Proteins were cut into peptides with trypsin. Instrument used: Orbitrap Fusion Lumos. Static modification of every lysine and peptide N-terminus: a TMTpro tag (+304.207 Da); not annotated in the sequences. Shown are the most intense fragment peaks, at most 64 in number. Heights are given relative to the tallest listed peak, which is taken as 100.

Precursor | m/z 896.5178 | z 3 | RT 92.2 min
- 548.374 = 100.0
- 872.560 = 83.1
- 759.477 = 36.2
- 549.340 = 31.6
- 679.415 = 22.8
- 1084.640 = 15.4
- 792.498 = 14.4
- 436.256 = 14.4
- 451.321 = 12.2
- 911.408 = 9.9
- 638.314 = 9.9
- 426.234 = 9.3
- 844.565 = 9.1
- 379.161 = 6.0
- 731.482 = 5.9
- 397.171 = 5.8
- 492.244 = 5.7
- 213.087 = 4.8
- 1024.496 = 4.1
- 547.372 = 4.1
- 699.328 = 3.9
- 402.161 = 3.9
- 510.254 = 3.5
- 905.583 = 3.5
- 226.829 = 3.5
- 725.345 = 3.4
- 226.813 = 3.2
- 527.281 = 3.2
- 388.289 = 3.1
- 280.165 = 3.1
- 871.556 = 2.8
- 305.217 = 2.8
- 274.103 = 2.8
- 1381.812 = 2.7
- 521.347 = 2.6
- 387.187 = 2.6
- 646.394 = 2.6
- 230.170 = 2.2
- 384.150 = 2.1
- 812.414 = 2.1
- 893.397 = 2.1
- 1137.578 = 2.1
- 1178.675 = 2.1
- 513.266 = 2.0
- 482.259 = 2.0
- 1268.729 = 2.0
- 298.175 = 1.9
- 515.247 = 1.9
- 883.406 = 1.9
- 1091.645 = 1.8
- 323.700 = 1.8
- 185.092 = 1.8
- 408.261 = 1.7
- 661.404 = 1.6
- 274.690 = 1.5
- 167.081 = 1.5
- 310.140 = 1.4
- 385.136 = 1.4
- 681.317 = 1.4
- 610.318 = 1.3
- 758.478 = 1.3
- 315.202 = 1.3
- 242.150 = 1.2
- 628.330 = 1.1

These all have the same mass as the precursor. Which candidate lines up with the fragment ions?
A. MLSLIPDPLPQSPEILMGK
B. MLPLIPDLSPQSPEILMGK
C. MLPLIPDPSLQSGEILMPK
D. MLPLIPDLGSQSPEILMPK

Answer: C
Count the b and y ions that match: 6 for A, 10 for B, 16 for C and 12 for D.

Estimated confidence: very high
Ion assignments:
- 167.081: internal PS-18
- 185.092: internal PS
- 213.087: internal PD
- 242.150: internal LQ
- 274.103: internal SGE
- 274.690: y2(2+)
- 280.165: internal PSL-18
- 298.175: internal PSL
- 305.217: intact tag
- 310.140: internal PDP
- 387.187: internal SGEI
- 397.171: internal PDPS
- 402.161: internal QSGE
- 408.261: a1
- 426.234: internal PSLQ
- 436.256: b1
- 451.321: y1
- 510.254: internal PDPSL
- 513.266: internal PSLQS
- 521.347: a2
- 548.374: y2
- 549.340: b2
- 638.314: internal PDPSLQ
- 646.394: b3
- 661.404: y3-18
- 679.415: y3
- 731.482: a4
- 759.477: b4
- 792.498: y4
- 844.565: a5
- 872.560: b5
- 905.583: y5
- 1084.640: b7
- 1091.645: y7
- 1178.675: y8
- 1268.729: b9
- 1381.812: b10